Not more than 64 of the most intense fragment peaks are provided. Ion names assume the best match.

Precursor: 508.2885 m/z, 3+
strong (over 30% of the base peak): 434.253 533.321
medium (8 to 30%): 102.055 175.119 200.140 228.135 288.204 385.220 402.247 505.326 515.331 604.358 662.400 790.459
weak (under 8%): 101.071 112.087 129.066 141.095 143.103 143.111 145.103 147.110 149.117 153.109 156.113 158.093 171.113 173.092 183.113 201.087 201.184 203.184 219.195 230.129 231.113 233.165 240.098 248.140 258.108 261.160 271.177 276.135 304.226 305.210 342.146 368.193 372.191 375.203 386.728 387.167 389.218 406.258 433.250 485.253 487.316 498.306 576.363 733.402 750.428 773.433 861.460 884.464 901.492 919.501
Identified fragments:
175.119	y1
288.204	y2
402.247	y3
515.331	y4
662.400	y5
790.459	y6
919.501	y7
434.253	b1
533.321	b2
604.358	b3
733.402	b4
861.460	b5
158.093	y1-NH3
271.177	y2-NH3
385.220	y3-NH3
498.306	y4-NH3
773.433	y6-NH3
901.492	y7-H2O
406.258	a1
505.326	a2
576.363	a3
171.113	internal VA
173.092	internal AE-CO
200.140	internal LN-CO
201.087	internal AE
228.135	internal LN
233.165	internal FL-CO
240.098	internal EQ-H2O
248.140	internal QF-CO
258.108	internal EQ
261.160	internal FL
276.135	internal QF
375.203	internal FLN
389.218	internal QFL
101.071	imm Q
102.055	imm E
112.087	imm R-NH3
305.210	whole tag
Sequence: (+304.21)-EVAEQFLNIR (0.99)
Chemical formula: C61[13C]7H111N18[15N]O20
Monoisotopic mass: 1521.8458 Da
Backbone bonds with an ion: 9 of 9
Observed mass: 1521.844 Da

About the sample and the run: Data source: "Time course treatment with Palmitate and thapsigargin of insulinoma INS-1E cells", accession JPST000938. Sample source (organism): Rattus rattus. Recorded for this sample: material: INS-1E insulinoma cells; strain: INS-1E. Protease used: trypsin. Recorded with HCD fragmentation (instrument: LTQ Orbitrap Velos).